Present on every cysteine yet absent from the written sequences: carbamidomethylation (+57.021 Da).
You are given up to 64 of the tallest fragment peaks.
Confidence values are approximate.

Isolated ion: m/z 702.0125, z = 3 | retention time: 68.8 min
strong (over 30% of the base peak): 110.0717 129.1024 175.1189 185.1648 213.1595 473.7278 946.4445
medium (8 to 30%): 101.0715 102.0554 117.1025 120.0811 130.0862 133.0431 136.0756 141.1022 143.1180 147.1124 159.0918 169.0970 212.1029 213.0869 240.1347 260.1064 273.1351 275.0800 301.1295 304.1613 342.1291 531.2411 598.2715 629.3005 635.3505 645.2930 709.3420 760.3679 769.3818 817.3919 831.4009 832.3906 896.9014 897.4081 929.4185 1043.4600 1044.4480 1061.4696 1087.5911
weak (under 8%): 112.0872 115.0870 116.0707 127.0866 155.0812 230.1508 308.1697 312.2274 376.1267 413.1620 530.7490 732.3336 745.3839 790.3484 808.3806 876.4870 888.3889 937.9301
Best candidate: VIVCNTKLDN[+0.9840]NWGREER
Probability: 0.95
Calculated mass: 2103.0167 Da
Error: -0.5 ppm
Observed mass: 2103.016 Da
Residues the ladder does not order: V1-I2, C4-T6, L8-D9, N11-E15
Labelled peaks: 185.1648 -> a2, 213.1595 -> b2, 946.4445 -> y7, 473.7278 -> y7++, 175.1189 -> y1, 531.2411 -> y8++, 304.1613 -> y2, 301.1295 -> int NW, 273.1351 -> int NW-CO, 1061.4696 -> y8, 260.1064 -> int VC, 897.4081 -> y14++ 13C, 133.0431 -> immonium C(cam), 275.0800 -> int CN, 102.0554 -> immonium E, 1044.4480 -> y8-NH3, 896.9014 -> y14++, 645.2930 -> y10++, 929.4185 -> y7-NH3, 159.0918 -> immonium W, 1043.4600 -> y8-H2O, 598.2715 -> y14+++, 709.3420 -> y11++, 629.3005 -> y5-NH3, 376.1267 -> int CNT, 937.9301 -> y15-NH3++, 888.3889 -> y14-NH3++, 808.3806 -> y13-NH3++, 312.2274 -> b3, 112.0872 -> immonium R-NH3, 230.1508 -> int TK

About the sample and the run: Sample: Homo sapiens. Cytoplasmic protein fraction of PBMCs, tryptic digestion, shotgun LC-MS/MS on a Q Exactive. The peptides come from proteins digested with trypsin. Frag. method: HCD.